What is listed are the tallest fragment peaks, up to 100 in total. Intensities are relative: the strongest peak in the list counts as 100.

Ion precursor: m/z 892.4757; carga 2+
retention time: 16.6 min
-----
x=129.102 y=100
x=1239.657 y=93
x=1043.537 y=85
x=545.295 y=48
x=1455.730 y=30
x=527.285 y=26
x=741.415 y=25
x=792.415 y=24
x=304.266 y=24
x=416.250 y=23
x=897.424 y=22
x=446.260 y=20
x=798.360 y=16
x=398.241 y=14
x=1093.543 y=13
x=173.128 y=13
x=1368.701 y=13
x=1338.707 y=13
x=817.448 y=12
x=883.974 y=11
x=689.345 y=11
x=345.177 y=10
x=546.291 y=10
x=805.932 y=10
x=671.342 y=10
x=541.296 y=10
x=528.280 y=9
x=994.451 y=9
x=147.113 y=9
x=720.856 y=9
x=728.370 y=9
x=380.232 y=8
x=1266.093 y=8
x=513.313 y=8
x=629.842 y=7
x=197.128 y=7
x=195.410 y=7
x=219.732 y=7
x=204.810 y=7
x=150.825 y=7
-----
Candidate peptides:
#1 SLKSEPVPEKQDEAVK: secure
Elemental formula: C77H130N20O28
Monoisotopic mass: 1782.9363 Da
Error: +0.3 ppm
Explained intensity: 73%
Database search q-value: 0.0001
From protein: Protein disulfide-isomerase (TGGT1_211680, A0A125YQI9)
Annotation:
129.10	y1-18
147.11	y1
173.13	a2
197.13	internal-PV
345.18	internal-KSE
398.24	b4-18
416.25	b4
446.26	y4
527.29	b5-18
545.30	b5
671.34	y6-18
689.35	y6
728.37	y13^2
741.42	b7
792.42	y14^2
817.45	y7
1043.54	y9
1239.66	y11
1368.70	y12
1455.73	y13

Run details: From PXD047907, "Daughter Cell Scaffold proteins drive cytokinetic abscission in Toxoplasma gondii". Taxonomy: Toxoplasma gondii GT1. The study characterises Daughter Cell Scaffold proteins (DCS1, DCS2, PP2A-B2/DCS3) needed for cytokinetic abscission in Toxoplasma gondii tachyzoites. HA-tagged auxin-degradable strains and the parental Tir1 strain were used in anti-HA co-immunoprecipitations, with input and bound fractions analysed by mass spectrometry to find interacting partners. Sample details: material: tachyzoites. Proteins were digested with trypsin. Run on Q Exactive.